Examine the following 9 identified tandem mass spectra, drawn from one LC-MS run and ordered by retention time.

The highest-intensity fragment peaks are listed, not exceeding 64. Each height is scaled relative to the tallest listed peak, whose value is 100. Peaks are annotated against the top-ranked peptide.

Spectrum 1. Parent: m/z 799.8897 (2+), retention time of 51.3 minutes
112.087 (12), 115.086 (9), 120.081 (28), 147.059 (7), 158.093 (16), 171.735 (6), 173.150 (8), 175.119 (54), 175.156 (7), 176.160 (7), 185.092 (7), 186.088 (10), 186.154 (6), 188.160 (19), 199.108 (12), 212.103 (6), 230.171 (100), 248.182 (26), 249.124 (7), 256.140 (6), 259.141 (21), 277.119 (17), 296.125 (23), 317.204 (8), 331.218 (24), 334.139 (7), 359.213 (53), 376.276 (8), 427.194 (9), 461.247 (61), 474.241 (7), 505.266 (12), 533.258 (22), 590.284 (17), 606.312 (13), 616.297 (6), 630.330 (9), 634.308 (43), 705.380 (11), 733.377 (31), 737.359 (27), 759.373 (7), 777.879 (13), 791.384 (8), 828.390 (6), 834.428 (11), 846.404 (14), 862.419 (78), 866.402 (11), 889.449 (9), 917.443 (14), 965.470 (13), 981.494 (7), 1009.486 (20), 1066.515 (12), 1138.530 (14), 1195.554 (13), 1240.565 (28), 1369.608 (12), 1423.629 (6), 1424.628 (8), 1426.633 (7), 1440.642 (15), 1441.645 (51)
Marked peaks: tag ion 230.171, b(5) 862.419, y(4) 461.247, y(1) 175.119, b(1) 359.213, b(3) 634.308, b(4) 733.377, y(10) 1240.565, immonium F 120.081, y(6) 737.359, a(1) 331.218, b(2) 533.258, y(2)-NH3 259.141, b(6) 1009.486, internal EF 277.119, y(5) 590.284, y(1)-NH3 158.093, b(7) 1138.530, y(8) 965.470, a(3) 606.312, b(8) 1195.554, immonium R-NH3 112.087, y(9) 1066.515, a(2) 505.266, a(5) 834.428, y(7) 866.402, a(4) 705.380, internal GQ 186.088, a(6) 981.494, internal EF-CO 249.124, internal FEG 334.139, b(3)-H2O 616.297
Peptide: [+229.1629]-EC[+71.0371]TVEFEGQTR
Confidence in the match: 0.90
Alternative assignments: -

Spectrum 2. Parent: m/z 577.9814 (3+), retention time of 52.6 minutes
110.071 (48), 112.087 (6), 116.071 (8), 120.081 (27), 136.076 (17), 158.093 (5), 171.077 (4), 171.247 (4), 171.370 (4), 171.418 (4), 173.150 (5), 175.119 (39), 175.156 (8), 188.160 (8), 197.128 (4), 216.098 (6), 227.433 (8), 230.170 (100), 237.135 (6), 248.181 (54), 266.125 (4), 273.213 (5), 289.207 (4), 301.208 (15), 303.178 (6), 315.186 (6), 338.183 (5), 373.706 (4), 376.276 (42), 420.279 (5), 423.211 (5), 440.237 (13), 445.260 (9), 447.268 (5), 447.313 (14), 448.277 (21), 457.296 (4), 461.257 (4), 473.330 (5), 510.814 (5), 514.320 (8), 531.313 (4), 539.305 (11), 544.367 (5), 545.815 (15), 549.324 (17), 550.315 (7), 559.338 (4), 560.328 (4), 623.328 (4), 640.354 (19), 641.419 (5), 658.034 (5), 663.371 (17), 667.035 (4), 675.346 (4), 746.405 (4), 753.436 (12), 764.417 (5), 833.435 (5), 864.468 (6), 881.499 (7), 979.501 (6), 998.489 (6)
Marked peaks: tag ion 230.170, immonium H 110.071, y(1) 175.119, immonium F 120.081, b(2) 448.277, y(5) 640.354, b(3) 549.324, b(4) 663.371, b(1) 301.208, y(3) 440.237, y(6) 753.436, y(4) 539.305, y(7) 881.499, internal TN 216.098, b(7) 979.501, y(2) 303.178, y(7)-NH3 864.468, internal VH 237.135, immonium R-NH3 112.087, y(1)-NH3 158.093, a(1) 273.213, y(3)-NH3 423.211, b(6)-H2O 833.435, b(5) 764.417, a(2) 420.279, internal TVH 338.183, b(3)-H2O 531.313, y(5)-NH3 623.328, b(5)-H2O 746.405, internal HQ 266.125
Peptide: [+229.1629]-AFTNTSQLTVHQR
Confidence in the match: 0.99
Alternative assignments: -
PTMs: a TMT 6/10/11-plex tag on the N-terminus | Monoisotopic mass: 1730.9267 Da

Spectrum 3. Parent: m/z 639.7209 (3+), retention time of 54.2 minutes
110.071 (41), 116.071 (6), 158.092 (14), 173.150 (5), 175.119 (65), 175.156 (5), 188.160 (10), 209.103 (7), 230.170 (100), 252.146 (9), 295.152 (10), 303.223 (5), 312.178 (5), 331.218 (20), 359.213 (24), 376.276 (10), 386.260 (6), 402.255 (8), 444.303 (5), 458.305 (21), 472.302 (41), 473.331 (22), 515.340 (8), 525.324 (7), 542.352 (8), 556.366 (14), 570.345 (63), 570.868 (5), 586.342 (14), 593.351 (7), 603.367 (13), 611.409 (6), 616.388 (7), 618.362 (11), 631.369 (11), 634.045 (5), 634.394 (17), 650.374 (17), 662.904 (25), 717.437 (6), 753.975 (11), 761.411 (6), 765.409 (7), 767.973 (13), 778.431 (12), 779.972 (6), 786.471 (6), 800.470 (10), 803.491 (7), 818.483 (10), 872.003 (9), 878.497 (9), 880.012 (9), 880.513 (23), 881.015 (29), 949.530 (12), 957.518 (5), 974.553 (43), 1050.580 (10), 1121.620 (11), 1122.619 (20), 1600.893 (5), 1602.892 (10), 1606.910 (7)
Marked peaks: tag ion 230.170, y(1) 175.119, y(9) 974.553, immonium H 110.071, b(2) 472.302, b(8)^2 662.904, b(1) 359.213, a(1) 331.218, b(7)^2 634.394, y(6) 650.374, b(3) 586.342, y(1)-NH3 158.092, b(10)^2 767.973, y(7) 778.431, y(2)-NH3 295.152, b(11)^2 803.491, y(5) 593.351, internal AH 209.103, y(12)^2 779.972, y(7)-NH3 761.411, y(2) 312.178, a(2) 444.303, precursor-NH3^3 634.045
Peptide: [+229.1629]-ELNK[+229.1629]PVQGPLAHR
Confidence in the match: 0.99
Alternative assignments: -
PTMs: a TMT 6/10/11-plex tag on the N-terminus and a TMT 6/10/11-plex tag on K4 | Monoisotopic mass: 1916.1362 Da
Looks chimeric with: [+229.1629]-TALTTTISSR, charge 2, m/z 640.38; its peaks: b(2) 402.255, b(3) 515.340, b(4) 616.388, b(5) 717.437, y(7) 765.409, b(6) 818.483, y(8) 878.497, y(9) 949.530

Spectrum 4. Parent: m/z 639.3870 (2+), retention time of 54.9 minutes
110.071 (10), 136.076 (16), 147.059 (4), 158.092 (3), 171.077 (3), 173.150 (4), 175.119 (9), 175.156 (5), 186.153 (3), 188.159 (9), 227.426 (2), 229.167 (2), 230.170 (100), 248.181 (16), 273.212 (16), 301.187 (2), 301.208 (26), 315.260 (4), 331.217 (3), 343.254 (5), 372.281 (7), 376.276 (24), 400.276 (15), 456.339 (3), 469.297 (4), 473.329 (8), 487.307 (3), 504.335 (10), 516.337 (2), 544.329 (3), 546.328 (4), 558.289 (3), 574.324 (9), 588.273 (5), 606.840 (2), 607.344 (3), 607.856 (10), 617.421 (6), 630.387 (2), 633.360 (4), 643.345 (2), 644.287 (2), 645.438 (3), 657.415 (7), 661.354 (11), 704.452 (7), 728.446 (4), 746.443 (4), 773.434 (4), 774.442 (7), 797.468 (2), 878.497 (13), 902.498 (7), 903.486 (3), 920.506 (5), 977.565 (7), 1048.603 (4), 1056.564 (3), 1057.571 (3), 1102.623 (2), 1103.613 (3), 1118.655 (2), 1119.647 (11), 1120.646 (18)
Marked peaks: tag ion 230.170, b(1) 301.208, y(1) 376.276, a(1) 273.212, b(2) 400.276, y(5) 878.497, b(4) 661.354, y(2) 504.335, b(3) 574.324, a(2) 372.281, b(6) 902.498, y(6) 977.565, b(5) 774.442, y(4) 704.452, y(3) 617.421, a(4) 633.360, a(3) 546.328, a(5) 746.443, y(2)-NH3 487.307, precursor-H2O^2 630.387, b(4)-H2O 643.345
Peptide: [+229.1629]-AVC[+71.0371]SLQK[+229.1629]
Confidence in the match: 0.90
Alternative assignments: -

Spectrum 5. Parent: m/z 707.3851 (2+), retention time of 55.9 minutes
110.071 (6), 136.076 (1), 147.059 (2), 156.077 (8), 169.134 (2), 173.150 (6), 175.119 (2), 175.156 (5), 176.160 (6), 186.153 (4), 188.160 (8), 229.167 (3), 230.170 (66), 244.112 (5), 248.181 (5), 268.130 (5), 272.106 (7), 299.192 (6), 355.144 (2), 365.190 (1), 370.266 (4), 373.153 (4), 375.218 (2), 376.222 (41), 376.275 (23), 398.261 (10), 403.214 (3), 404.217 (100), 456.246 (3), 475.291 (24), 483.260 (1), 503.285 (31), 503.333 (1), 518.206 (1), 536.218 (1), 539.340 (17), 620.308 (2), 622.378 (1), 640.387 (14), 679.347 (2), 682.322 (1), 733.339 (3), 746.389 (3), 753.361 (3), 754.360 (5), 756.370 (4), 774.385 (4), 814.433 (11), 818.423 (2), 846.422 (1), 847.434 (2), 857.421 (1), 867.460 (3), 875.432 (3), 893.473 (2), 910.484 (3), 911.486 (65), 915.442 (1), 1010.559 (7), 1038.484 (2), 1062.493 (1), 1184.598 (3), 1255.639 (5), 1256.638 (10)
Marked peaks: b(1) 404.217, tag ion 230.170, y(5) 911.486, a(1) 376.222, b(2) 503.285, a(2) 475.291, y(1) 376.275, y(2) 539.340, y(3) 640.387, y(4) 814.433, y(6) 1010.559, internal PC[+71.0371] 272.106, internal PC[+71.0371]-CO 244.112, internal PC[+71.0371]T 373.153, b(4) 774.385, b(4)-H2O 756.370, b(5) 875.432, y(5)^2 456.246, a(4) 746.389, y(5)-H2O 893.473, a(5) 847.434, internal PC[+71.0371]T-H2O 355.144, y(3)-H2O 622.378, immonium Y 136.076, internal PC[+71.0371]TY 536.218, b(5)-H2O 857.421
Peptide: [+229.1629]-C[+71.0371]VPC[+71.0371]TYK[+229.1629]
Confidence in the match: 0.90
Alternative assignments: -

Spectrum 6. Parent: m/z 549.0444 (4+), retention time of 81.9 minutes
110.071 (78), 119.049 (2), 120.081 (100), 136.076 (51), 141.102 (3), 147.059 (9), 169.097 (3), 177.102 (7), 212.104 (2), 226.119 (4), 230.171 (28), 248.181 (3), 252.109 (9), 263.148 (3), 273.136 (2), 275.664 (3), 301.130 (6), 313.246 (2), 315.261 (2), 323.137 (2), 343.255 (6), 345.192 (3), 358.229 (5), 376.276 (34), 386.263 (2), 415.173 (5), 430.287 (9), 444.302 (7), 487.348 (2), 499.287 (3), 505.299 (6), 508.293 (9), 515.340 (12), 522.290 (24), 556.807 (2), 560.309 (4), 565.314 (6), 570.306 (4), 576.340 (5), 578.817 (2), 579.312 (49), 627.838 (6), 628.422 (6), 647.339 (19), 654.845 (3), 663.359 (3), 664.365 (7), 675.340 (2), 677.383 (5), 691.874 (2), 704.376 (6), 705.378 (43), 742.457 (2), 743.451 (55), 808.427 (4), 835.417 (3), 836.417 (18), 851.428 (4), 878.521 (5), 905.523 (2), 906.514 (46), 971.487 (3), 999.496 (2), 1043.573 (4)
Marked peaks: immonium F 120.081, immonium H 110.071, b(5) 743.451, immonium Y 136.076, b(8)^2 579.312, b(6) 906.514, y(1) 376.276, tag ion 230.171, b(7)^2 522.290, y(3)-NH3 647.339, b(3) 515.340, internal HN 252.109, y(3) 664.365, b(2) 444.302, b(4) 628.422, b(1) 343.255, internal YH 301.130, b(9)^2 627.838, internal YHN 415.173, a(6) 878.521, b(8)-H2O^2 570.306, b(7) 1043.573, internal PAG 226.119, y(5)-NH3 851.428, y(2)^2 275.664, internal PA 169.097, b(10)^2 663.359, b(10)-NH3^2 654.845, internal PA-CO 141.102, a(1) 315.261, internal NP 212.104, b(11)^2 691.874, internal YH-CO 273.136, a(3) 487.348
Peptide: [+229.1629]-LTALDYHNPAGFNC[+71.0371]K[+229.1629]
Confidence in the match: 0.90
Alternative assignments: -

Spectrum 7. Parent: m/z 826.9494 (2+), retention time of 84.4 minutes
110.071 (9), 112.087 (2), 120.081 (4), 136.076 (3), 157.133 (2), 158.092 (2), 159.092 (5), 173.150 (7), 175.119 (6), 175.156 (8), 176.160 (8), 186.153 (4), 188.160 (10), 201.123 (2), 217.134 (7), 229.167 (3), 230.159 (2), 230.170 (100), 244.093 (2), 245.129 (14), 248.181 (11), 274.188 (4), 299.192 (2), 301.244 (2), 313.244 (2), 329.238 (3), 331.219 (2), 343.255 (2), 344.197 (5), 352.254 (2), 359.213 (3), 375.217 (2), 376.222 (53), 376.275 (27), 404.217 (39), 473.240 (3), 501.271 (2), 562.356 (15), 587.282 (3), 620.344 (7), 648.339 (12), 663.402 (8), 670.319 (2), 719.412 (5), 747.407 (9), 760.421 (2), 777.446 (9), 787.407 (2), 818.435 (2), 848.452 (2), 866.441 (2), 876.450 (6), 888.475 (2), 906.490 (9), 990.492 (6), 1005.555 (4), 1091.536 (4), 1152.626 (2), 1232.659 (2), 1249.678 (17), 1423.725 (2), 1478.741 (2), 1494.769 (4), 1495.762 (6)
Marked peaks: tag ion 230.170, a(1) 376.222, b(1) 404.217, y(1) 376.275, y(8) 1249.678, y(2) 562.356, internal PF 245.129, b(3) 648.339, y(4) 777.446, y(5) 906.490, b(4) 747.407, y(3) 663.402, a(3) 620.344, internal PF-CO 217.134, b(6) 990.492, b(5) 876.450, a(4) 719.412, internal PFV 344.197, immonium W 159.092, immonium F 120.081, y(6) 1005.555, b(7) 1091.536, internal PFVE 473.240, internal PFVEN 587.282, y(5)-H2O 888.475, y(7) 1152.626, y(4)-NH3 760.421, precursor-NH3^2 818.435, b(2) 501.271, a(5) 848.452, y(8)-NH3 1232.659, internal EN 244.093
Peptide: [+229.1629]-C[+71.0371]PFVENTWK[+229.1629]
Confidence in the match: 0.90
Alternative assignments: -

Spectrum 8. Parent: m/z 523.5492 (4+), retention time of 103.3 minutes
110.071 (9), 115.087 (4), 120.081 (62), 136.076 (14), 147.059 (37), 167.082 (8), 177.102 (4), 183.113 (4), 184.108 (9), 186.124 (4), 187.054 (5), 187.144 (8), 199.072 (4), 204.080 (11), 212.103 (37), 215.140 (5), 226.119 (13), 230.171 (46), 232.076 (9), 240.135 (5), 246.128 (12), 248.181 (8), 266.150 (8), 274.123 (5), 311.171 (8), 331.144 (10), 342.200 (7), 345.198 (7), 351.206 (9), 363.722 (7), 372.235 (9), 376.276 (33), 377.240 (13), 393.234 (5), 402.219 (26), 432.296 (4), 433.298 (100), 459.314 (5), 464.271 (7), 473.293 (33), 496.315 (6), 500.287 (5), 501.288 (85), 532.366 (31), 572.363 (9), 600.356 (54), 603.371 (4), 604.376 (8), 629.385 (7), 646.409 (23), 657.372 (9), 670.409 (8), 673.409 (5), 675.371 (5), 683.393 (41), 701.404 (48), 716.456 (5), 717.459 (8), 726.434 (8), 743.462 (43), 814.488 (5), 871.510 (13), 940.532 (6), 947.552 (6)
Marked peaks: y(2) 433.298, b(3) 501.288, immonium F 120.081, b(4) 600.356, b(5) 701.404, tag ion 230.171, y(5) 743.462, b(5)-H2O 683.393, internal PN 212.103, a(3) 473.293, y(1) 376.276, y(3) 532.366, b(2) 402.219, y(4) 646.409, b(7) 871.510, internal C[+71.0371]V-CO 246.128, internal GC[+71.0371]-CO 204.080, internal GC[+71.0371]V 331.144, y(5)^2 372.235, internal GC[+71.0371] 232.076, a(4) 572.363, internal PN-CO 184.108, y(5)-NH3 726.434, internal PNV 311.171, internal TI-CO 187.144, y(4)-NH3 629.385, y(5)-NH3^2 363.722, b(1) 345.198, y(7) 947.552, internal C[+71.0371]V 274.123, b(6) 814.488, a(5) 673.409, internal TI 215.140
Peptide: [+229.1629]-DGVVTIGC[+71.0371]VGFPNVGK[+229.1629]
Confidence in the match: 0.90
Alternative assignments: -

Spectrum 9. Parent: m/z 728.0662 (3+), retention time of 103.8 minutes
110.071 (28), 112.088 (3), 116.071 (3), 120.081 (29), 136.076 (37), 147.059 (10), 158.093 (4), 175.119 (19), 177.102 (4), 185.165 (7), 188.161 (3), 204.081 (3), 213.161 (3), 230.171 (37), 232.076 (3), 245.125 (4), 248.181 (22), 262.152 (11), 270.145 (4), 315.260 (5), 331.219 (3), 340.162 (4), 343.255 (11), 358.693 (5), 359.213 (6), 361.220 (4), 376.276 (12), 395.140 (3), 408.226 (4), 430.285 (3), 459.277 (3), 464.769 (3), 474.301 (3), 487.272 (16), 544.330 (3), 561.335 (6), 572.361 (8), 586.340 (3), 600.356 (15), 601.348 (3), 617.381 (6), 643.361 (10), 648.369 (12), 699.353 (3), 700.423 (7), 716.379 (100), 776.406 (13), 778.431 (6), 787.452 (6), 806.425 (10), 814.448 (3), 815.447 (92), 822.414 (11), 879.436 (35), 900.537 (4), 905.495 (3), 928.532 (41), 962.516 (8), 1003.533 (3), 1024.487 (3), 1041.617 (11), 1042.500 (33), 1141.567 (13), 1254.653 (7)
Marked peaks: b(5) 716.379, b(6) 815.447, b(7) 928.532, immonium Y 136.076, tag ion 230.171, y(8) 879.436, y(9) 1042.500, y(1) 175.119, y(10) 1141.567, y(6) 648.369, y(2) 262.152, b(8) 1041.617, y(7) 822.414, b(1) 343.255, internal VI-CO 185.165, y(11) 1254.653, y(5) 561.335, a(6) 787.452, a(1) 315.260, y(3) 361.220, y(1)-NH3 158.093, a(7) 900.537, y(2)-NH3 245.125, b(2) 430.285, y(4) 474.301, b(4) 601.348, internal GC[+71.0371] 232.076, internal VI 213.161, immonium R-NH3 112.088, internal GC[+71.0371]-CO 204.081, b(3) 544.330, internal YGC[+71.0371] 395.140, b(5)-NH3 699.353, y(9)-H2O 1024.487
Peptide: [+229.1629]-ISNGDVILVYGC[+71.0371]SSLVSR
Confidence in the match: 0.90
Alternative assignments: -

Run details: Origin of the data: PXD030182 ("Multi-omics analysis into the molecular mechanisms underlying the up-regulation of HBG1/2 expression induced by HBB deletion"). The sample is from Homo sapiens. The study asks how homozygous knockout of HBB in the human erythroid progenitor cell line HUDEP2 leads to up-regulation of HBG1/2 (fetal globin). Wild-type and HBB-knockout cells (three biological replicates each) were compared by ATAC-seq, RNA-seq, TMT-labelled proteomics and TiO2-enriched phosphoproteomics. Enzyme: trypsin. Instrument used: LTQ Orbitrap. Fragmentation used: HCD.